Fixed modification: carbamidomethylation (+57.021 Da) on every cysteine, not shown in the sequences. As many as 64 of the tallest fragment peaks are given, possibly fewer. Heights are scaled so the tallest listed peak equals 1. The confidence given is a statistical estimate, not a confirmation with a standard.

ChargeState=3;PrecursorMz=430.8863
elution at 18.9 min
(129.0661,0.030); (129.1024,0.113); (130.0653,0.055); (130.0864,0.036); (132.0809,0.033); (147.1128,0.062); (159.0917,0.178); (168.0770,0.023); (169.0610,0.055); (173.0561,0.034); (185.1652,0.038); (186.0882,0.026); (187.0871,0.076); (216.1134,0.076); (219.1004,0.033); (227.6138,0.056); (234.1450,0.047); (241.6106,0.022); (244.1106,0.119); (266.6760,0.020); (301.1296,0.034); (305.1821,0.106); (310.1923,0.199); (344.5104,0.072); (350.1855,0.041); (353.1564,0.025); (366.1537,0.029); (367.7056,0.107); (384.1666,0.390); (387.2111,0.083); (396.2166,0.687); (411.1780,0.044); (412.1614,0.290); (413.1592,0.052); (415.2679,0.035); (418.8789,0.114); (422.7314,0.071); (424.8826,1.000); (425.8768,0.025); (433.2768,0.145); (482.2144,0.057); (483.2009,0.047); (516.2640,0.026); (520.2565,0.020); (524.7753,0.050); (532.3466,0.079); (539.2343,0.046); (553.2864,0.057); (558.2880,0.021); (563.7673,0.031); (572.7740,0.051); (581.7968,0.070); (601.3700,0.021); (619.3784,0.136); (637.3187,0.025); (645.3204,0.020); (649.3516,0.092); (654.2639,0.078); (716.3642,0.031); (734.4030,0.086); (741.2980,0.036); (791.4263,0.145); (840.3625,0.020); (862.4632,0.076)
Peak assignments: 424.8826: precursor-H2O+++ | 396.2166: y8++ | 412.1614: b4-NH3 | 310.1923: y6++ | 159.0917: immonium W | 433.2768: y4 | 791.4263: y8 | 619.3784: y6 | 244.1106: internal GW | 129.1024: y1-H2O | 367.7056: y7++ | 305.1821: y3 | 734.4030: y7 | 387.2111: y8-H2O++ | 532.3466: y5 | 654.2639: b7-H2O | 216.1134: internal GW-CO | 862.4632: y9 | 422.7314: y9-H2O++ | 581.7968: y12++ | 147.1128: y1 | 553.2864: y11++ | 482.2144: b5-H2O | 169.0610: b2-NH3 | 572.7740: b12++ | 524.7753: y10++ | 234.1450: y2 | 483.2009: b5-NH3 | 539.2343: b6-H2O | 411.1780: b4-H2O | 350.1855: y10+++ | 130.0864: y1-NH3 | 741.2980: b8-H2O | 415.2679: y4-H2O | 301.1296: internal GGW | 173.0561: internal GD | 563.7673: b12-H2O++ | 129.0661: internal AG | 516.2640: y10-NH3++ | 186.0882: b2 | 168.0770: b2-H2O | 601.3700: y6-H2O | 520.2565: b11-H2O++ | 266.6760: y5++ | 840.3625: b9-H2O
Candidate: QGGWAGDSVKASK
How sure: 99%
Modified residues: none
Monoisotopic mass: 1289.6364 Da
Precursor error: +0.5 ppm
Intensity explained: 80%
Measured neutral mass: 1289.637 Da
Stretches of unproven order: none

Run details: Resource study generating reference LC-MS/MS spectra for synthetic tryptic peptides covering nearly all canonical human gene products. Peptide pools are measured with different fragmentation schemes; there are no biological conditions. Experimental condition: run type: standard. The fragments were produced by HCD. These are synthetic peptides, not a digest.